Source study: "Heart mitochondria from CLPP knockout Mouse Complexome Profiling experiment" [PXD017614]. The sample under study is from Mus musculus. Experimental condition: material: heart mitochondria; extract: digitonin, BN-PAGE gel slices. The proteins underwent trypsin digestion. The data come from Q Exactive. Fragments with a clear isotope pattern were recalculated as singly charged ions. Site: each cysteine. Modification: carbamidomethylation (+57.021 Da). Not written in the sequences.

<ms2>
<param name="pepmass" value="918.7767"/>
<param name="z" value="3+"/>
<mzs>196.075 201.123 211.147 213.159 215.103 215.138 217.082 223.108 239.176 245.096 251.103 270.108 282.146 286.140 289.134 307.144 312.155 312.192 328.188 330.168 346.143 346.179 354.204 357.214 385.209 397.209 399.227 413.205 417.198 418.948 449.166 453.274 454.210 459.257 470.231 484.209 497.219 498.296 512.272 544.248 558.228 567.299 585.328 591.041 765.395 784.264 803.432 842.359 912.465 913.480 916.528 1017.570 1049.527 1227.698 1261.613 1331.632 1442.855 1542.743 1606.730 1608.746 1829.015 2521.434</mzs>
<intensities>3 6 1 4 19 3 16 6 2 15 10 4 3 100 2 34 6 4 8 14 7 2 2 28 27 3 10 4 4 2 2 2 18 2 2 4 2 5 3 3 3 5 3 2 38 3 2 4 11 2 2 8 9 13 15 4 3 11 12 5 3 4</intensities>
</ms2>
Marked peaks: 307.144: y2 | 454.210: y3 | 567.299: y4 | 765.395: y6 | 912.465: y7 | 1049.527: y8 | 1261.613: y10 | 1606.730: y13 | 286.140: b3 | 385.209: b4 | 498.296: b5 | 585.328: b6 | 289.134: y2-H2O | 1542.743: y13-CH4SO | 357.214: a4 | 201.123: internal LS | 213.159: internal VL | 215.103: internal VD | 215.138: internal TL | 217.082: internal SE | 223.108: internal SY-CO | 245.096: internal PM(ox) | 251.103: internal SY | 312.155: internal LSE-H2O | 312.192: internal PTL | 328.188: internal DVL | 330.168: internal LSE | 346.143: internal PM(ox)T | 346.179: internal FPT | 417.198: internal SELS
Best match: AVDVLSELSYAPM(ox)TPDHFPTLFCK [99%]
Modifications: oxidation on M13 | Calculated monoisotopic mass: 2753.3081 Da | Cleavages seen: 12 of 23 | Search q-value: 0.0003 | Precursor neutral mass: 2753.308 Da